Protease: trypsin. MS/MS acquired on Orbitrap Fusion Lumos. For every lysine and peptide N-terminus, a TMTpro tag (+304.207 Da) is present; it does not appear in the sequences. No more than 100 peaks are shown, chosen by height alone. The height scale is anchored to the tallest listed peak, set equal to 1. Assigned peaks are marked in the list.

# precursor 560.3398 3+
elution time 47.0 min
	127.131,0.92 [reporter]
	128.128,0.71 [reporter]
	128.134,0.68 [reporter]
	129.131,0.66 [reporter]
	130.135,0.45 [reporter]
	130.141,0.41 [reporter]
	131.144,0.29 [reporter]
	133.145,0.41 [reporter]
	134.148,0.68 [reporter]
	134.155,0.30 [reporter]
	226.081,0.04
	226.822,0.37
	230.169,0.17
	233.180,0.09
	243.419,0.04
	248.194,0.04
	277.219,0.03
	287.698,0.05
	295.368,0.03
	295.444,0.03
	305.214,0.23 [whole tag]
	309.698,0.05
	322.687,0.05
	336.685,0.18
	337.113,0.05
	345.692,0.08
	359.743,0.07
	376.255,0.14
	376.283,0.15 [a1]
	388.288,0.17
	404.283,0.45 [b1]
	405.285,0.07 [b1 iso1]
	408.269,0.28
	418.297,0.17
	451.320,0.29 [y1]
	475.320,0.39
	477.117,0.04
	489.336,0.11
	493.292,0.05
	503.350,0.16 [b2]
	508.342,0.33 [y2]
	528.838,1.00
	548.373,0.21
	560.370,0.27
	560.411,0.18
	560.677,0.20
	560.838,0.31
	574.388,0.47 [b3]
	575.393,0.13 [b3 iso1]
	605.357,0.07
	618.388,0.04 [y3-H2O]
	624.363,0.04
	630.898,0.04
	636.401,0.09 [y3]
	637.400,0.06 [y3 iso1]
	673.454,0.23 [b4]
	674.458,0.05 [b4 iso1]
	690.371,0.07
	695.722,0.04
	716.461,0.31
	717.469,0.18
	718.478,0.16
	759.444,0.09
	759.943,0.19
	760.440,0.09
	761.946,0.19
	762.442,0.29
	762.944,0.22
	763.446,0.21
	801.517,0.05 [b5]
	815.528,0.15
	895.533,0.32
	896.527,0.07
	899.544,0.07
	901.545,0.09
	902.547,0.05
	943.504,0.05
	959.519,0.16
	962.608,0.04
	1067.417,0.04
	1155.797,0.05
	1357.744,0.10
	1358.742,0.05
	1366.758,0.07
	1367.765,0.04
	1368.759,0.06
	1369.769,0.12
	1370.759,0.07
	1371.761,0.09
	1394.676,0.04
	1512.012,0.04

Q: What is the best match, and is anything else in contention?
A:
  VVAVQNQQGK [confident, 99%]